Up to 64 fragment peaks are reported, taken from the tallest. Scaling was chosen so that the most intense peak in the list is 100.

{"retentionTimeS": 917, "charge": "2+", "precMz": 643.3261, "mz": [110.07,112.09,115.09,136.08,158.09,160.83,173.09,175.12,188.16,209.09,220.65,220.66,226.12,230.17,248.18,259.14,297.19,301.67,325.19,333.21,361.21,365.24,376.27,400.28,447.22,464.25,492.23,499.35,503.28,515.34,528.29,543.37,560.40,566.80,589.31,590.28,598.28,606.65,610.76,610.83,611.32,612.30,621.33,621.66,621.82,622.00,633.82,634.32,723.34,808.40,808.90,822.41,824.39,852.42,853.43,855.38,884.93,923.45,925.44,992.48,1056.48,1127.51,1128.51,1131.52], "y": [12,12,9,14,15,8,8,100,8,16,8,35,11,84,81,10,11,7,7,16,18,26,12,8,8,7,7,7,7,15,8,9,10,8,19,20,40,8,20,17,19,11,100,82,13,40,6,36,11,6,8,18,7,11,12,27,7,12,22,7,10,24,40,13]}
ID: [TMT6plex]-MTC[Carbamidomethyl]TVTSTR
Confidence in the match: confident
PTMs: a TMT 6/10/11-plex tag on the N-terminus and carbamidomethylation on C3 | Elemental formula: C48[13C]4H93N14[15N]O18S2 | Calculated monoisotopic mass: 1284.6369 Da | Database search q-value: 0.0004
Identified fragments:
immonium R-NH3	112.09
y1-NH3	158.09
y1	175.12
cleaved tag	230.17
y2-NH3	259.14
a1	333.21
b1	361.21
y4-NH3	447.22
y4	464.25
prec-H2O++	634.32
b4	723.34
b5	822.41
y7	824.39
b6	923.45
y8	925.44
b7-H2O	992.48

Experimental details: Sample source (organism): Oceanidesulfovibrio marinus. Recorded for this sample: run type: fraction series; strain: CS1; material: cells. Enzyme: trypsin. Peptides were fragmented with HCD and the spectra were recorded on Q Exactive Plus.